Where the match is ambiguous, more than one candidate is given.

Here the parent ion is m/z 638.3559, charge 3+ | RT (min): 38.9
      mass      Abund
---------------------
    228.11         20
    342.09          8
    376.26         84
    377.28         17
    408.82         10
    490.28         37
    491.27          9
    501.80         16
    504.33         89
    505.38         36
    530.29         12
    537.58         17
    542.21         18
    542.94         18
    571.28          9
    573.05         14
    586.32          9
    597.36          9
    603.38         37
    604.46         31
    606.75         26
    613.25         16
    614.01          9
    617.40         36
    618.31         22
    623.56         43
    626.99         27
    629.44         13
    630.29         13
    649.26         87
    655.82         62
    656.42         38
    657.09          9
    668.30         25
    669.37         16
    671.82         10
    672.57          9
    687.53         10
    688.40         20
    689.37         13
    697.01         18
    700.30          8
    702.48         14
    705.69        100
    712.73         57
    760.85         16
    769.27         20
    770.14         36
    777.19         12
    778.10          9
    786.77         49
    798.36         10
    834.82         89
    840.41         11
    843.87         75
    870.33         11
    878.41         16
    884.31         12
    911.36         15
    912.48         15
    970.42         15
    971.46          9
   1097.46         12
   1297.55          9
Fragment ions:
| m/z | ion |
|---|---|
| 376.26 | y1 |
| 504.33 | y2 |
| 617.40 | y3 |
| 688.40 | y4 |
| 408.82 | y5²⁺ |
| 501.80 | y6²⁺ |
| 537.58 | y7²⁺ |
| 573.05 | y8²⁺ |
| 623.56 | y9²⁺ |
| 687.53 | y10²⁺ |
| 786.77 | y12²⁺ |
| 843.87 | y13²⁺ |
| 228.11 | b2 |
| 342.09 | b3 |
| 668.30 | b6 |
| 840.41 | b8 |
| 911.36 | b9 |
| 1097.46 | b10 |
| 613.25 | b11²⁺ |
| 649.26 | b12²⁺ |
| 705.69 | b13²⁺ |
| 769.27 | b7 or b14²⁺ |
| 377.28 | y1 M+1 |
| 505.38 | y2 M+1 |
Interpretation: NINPTQTAAWQALQK[TMT6plex], probability 99%
Mods: a TMT 6/10/11-plex tag on K15
Calculated monoisotopic mass: 1912.0370 Da
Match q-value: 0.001
Protein's organism: Escherichia coli
Observed mass: 1912.046 Da
Order not shown by the fragments: N1-I2, P4-T5

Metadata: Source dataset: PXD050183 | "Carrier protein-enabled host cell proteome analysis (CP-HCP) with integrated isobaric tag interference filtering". This one is from Escherichia coli. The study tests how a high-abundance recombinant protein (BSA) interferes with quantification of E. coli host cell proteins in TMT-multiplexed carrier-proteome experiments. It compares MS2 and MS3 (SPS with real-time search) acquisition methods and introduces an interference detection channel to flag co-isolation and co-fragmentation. Sample conditions: strain: DH5-alpha; material: cell lysate digest; medium: LB broth. The digest was prepared with trypsin. The measurements used Orbitrap Fusion as the mass spectrometer and CID for fragmentation. MS2 resolution: low (0.5 m/z tolerance).